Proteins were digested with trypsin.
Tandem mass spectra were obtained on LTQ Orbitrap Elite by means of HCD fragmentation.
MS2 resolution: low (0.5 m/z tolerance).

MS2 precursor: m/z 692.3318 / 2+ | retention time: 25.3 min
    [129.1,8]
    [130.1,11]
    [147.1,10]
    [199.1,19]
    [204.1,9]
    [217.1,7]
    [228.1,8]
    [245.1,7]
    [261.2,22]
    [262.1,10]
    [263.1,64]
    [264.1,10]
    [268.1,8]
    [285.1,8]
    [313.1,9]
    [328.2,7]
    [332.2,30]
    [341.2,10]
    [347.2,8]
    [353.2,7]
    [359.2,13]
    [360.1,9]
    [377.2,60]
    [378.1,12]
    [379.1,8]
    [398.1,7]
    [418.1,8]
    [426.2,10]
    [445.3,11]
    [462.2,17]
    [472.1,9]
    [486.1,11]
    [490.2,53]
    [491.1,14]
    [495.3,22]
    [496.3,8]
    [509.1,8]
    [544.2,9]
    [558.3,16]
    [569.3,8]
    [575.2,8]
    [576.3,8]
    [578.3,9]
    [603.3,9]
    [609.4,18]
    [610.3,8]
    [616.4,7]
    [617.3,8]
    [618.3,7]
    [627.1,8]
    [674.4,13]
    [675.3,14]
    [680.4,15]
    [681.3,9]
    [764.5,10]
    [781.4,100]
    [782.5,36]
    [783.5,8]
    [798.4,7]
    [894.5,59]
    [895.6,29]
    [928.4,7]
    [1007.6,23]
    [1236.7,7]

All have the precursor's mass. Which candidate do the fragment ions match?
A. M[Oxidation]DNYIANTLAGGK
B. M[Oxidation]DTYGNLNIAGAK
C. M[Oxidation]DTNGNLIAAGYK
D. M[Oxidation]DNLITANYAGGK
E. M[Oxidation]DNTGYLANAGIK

(D)

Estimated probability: 99%
Identified fragments: 147.1 = y1; 204.1 = y2; 261.2 = y3; 332.2 = y4; 495.3 = y5; 609.4 = y6; 680.4 = y7; 781.4 = y8; 894.5 = y9; 1007.6 = y10; 1236.7 = y12; 263.1 = b2; 377.2 = b3; 490.2 = b4; 603.3 = b5; 129.1 = y1-H2O; 130.1 = y1-NH3; 764.5 = y8-NH3; 245.1 = b2-H2O; 359.2 = b3-H2O; 472.1 = b4-H2O; 462.2 = a4; 575.2 = a5; 378.1 = b3 M+1; 491.1 = b4 M+1; 496.3 = y5 M+1; 610.3 = y6 M+1; 681.3 = y7 M+1; 782.5 = y8 M+1; 895.6 = y9 M+1